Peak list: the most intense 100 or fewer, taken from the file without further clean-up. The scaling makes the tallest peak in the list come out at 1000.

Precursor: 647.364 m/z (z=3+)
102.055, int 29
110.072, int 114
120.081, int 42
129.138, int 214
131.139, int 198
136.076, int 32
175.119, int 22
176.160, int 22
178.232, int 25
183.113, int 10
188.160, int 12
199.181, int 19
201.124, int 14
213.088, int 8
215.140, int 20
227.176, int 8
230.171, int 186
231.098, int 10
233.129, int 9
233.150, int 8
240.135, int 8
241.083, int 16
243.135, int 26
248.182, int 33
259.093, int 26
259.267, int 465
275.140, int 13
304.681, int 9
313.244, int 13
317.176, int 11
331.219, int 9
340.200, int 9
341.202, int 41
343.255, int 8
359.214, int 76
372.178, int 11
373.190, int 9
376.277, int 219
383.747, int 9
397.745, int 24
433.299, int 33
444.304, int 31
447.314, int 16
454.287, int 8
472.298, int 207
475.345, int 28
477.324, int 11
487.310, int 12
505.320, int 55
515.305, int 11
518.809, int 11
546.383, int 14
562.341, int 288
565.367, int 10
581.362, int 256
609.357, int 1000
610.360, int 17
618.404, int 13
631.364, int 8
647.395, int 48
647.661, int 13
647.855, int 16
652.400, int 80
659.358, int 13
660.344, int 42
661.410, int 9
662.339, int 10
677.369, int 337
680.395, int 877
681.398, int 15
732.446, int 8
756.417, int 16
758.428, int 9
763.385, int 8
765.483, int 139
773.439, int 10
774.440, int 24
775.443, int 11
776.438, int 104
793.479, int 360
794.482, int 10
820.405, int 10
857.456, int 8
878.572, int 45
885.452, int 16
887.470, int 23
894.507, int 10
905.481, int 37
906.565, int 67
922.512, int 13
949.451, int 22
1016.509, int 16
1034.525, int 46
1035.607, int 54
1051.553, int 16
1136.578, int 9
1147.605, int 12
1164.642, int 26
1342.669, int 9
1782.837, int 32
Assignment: [+229.1629]-EIHALIEEVDGEK[+229.1629]
ID confidence: 99%
Close rivals: none in contention
Modified residues: a TMT 6/10/11-plex tag on the N-terminus and a TMT 6/10/11-plex tag on K13; Molecular formula: C80[13C]8H144N18[15N]2O28; Matched intensity: 80%; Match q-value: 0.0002
What each peak is: 609.357 [b3]; 680.395 [b4]; 793.479 [b5]; 677.369 [y4]; 562.341 [y3]; 581.362 [a3]; 376.277 [y1]; 129.138 [tag reporter]; 472.298 [b2]; 131.139 [tag reporter]; 230.171 [tag ion]; 765.483 [a5]; 110.072 [imm(H)]; 776.438 [y5]; 652.400 [a4]; 359.214 [b1]; 906.565 [b6]; 505.320 [y2]; 1035.607 [b7]; 1034.525 [y7]; 878.572 [a6]; 660.344 [y4-NH3]; 905.481 [y6]; 444.304 [a2]; 102.055 [imm(E)]; 259.093 [int EE]; 1164.642 [b8]; 243.135 [int IE]; 887.470 [y6-H2O]; 215.140 [int IE-CO]; 199.181 [int LI-CO]; 610.360 [b3 iso1]; 1016.509 [y7-H2O]; 241.083 [int EE-H2O]; 681.398 [b4 iso1]; 659.358 [y4-H2O]; 1147.605 [y8]; 487.310 [y2-H2O]; 372.178 [int IEE]; 794.482 [b5 iso1]; 231.098 [int EE-CO]; 331.219 [a1]; 758.428 [y5-H2O]; 454.287 [b2-H2O]; 227.176 [int LI]

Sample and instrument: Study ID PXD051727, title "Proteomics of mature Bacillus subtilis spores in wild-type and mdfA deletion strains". Species: Bacillus subtilis PY79. Conditions of this sample: strain: PY79; material: mature spores; extract: high pH reversed-phase peptide fraction; fraction: 1. Enzyme used for proteolysis: trypsin. MS instrument: Orbitrap Fusion.